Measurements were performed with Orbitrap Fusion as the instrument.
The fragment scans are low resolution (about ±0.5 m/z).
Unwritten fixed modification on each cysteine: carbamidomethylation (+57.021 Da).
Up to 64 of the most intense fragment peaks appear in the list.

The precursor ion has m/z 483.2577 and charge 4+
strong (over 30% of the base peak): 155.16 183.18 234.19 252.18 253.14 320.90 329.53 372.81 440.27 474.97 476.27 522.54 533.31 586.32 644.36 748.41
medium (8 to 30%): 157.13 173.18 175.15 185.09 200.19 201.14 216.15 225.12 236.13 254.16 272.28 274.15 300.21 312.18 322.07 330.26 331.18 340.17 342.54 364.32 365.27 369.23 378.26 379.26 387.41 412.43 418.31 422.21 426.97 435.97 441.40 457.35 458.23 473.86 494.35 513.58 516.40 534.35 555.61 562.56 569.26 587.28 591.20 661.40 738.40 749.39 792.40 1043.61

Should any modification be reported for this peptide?
Yes, list a heavy SILAC label on K4, a heavy SILAC label on K13 and a heavy SILAC label on K17.

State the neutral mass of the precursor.
1929.002 Da, found by subtracting 1.00728 from the m/z and multiplying the difference by 4.

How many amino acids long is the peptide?
Peptide length = 17 residues.

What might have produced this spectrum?
* DHSK[Label:13C(6)15N(2)]PISNPSDNK[Label:13C(6)15N(2)]ELPK[Label:13C(6)15N(2)] (0.99)

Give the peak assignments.
y1 at 155.16 | y3^2 at 183.18 | a2 at 225.12 | y2-H2O at 234.19 | y2 at 252.18 | a3 at 312.18 | b3 at 340.17 | y3 at 365.27 | y6^2 at 372.81 | b7^2 at 387.41 | b4-H2O at 458.23 | y8^2 at 473.86 | b4 at 476.27 | y4 at 494.35 | y9^2 at 522.54 | y9 at 1043.61

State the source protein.
Trans-Golgi network integral membrane protein 2 (TGOLN2, O43493), residues 261 to 277.

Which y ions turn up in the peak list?
y1, y2, y3, y4, y6, y8 and y9.

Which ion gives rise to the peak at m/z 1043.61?
The ion observed at m/z 1043.61 is y9. It represents the last 9 residues (PSDNKELPK), charge 1+.

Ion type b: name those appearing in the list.
b3, b4 and b7.